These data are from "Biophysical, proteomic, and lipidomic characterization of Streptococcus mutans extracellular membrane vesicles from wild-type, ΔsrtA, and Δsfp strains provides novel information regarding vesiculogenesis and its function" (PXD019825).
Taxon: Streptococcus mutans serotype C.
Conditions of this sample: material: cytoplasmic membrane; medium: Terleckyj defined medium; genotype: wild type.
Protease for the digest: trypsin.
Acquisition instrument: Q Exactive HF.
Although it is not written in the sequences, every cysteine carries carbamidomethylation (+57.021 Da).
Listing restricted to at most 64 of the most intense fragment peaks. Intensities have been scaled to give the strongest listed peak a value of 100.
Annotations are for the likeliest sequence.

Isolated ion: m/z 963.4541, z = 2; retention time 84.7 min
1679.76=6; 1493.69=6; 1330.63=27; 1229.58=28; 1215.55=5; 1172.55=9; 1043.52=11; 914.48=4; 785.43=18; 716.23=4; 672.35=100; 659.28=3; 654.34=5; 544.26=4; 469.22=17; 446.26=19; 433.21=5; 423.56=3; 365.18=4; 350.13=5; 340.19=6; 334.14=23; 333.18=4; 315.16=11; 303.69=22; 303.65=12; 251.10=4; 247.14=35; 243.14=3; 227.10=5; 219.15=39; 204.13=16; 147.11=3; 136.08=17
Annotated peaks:
y1 147.11
y2 204.13
y3 333.18
y4 446.26
y6 672.35
y7 785.43
y8 914.48
y9 1043.52
y11 1229.58
y12 1330.63
y13 1493.69
y15 1679.76
b2 247.14
b4 433.21
y3-H2O 315.16
y6-H2O 654.34
a2 219.15
internal PE 227.10
internal FAD 334.14
internal ELP 340.19
internal ADY 350.13
imm. Y 136.08
Matches:
  VFADYTGEEELPELEGK, probability 99%
PTMs: none | Chemical formula: C86H128N18O32 | Precursor error: -0.3 ppm | Explained intensity: 81% | Backbone bonds with an ion: 12 of 16 | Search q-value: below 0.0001 | Neutral mass: 1924.894 Da | Residues whose order the peaks leave open: V1-F2, A3-D4, G7-E8, P12-E13